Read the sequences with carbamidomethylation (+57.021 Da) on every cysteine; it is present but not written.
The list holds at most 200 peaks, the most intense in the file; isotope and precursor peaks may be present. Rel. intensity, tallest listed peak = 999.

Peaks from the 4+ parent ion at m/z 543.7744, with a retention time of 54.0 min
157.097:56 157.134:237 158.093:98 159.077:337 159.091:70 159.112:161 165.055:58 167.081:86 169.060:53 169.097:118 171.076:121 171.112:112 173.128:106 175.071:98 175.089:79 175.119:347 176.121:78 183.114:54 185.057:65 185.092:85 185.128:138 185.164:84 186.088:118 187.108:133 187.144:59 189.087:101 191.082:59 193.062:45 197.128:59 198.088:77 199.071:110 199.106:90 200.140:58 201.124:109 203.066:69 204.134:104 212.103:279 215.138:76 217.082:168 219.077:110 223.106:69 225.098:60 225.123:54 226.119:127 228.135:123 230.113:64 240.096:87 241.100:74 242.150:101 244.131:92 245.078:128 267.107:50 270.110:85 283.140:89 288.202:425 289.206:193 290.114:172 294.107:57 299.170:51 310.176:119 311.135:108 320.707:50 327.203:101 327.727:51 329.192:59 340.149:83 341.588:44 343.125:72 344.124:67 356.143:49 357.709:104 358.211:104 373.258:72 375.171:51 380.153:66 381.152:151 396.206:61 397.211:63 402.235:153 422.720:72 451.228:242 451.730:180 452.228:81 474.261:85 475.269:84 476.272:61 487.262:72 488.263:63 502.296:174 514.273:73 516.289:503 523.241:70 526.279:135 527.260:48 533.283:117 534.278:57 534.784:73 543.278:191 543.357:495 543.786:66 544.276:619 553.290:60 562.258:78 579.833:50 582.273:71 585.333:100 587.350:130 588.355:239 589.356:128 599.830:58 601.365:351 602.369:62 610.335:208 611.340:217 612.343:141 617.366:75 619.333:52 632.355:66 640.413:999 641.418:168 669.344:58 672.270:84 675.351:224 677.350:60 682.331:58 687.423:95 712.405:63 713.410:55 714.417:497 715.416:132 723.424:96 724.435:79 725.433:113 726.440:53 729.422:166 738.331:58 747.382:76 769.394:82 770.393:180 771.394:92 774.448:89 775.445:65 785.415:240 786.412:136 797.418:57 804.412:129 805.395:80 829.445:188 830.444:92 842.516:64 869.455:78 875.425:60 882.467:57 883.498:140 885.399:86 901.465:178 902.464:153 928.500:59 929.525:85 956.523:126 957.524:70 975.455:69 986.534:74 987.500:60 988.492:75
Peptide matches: {"AIEHMSSFAIGDKPTNAPTKG": 0.90}
Modifications: none
Molecular formula: C94H150N26O31S
Monoisotopic mass: 2171.0681 Da
Mass error: +0.2 ppm
Bond coverage: 7 of 20
Fragment matches: 204.134 is y2, 402.235 is y4, 785.415 is y8, 599.830 is y12²⁺, 185.128 is b2, 451.228 is b4, 226.119 is b4²⁺, 582.273 is b5, 187.108 is y2-NH3, 228.135 is y5-H2O²⁺, 534.278 is y11-H2O²⁺, 738.331 is b7-H2O, 885.399 is b8-H2O, 157.134 is a2, 452.228 is b4 isotope, 534.784 is y11-H2O²⁺ isotope, 786.412 is y8 isotope

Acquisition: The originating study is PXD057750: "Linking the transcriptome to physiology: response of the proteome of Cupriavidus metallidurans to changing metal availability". The biological material was derived from Cupriavidus metallidurans CH34. Recorded for this sample: medium: Tris-buffered mineral salt medium with sodium gluconate. Proteolysis was carried out with trypsin. The peptide ions were fragmented by HCD; the mass spectrometer was Orbitrap Exploris 480.